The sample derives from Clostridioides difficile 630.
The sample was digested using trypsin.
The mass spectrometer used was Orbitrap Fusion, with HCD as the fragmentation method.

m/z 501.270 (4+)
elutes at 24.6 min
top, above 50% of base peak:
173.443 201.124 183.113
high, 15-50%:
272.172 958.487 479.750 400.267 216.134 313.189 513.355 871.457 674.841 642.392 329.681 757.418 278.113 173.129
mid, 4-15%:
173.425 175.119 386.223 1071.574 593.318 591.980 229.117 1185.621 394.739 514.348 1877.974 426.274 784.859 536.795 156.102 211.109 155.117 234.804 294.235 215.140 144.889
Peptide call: EVPSKIYNLSNDEIKPR
Confidence: 99%
Modifications: none | Intensity explained: 59% | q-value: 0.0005 | Organism: Clostridioides difficile | Observed mass: 2001.051 Da
Explained peaks: y1+ at 175.12, a2+ at 201.12, b2-H2O+ at 211.11, SK internal at 216.13, b2+ at 229.12, y2+ at 272.17, YN internal at 278.11, y5-NH3++ at 313.19, y3+ at 400.27, PSKI internal at 426.27, y8++ at 479.75, y4+ at 513.36, y15+++ at 591.98, y10++ at 593.32, y5+ at 642.39, y11++ at 674.84, y6+ at 757.42, y7+ at 871.46, y8+ at 958.49, y9+ at 1071.57, y10+ at 1185.62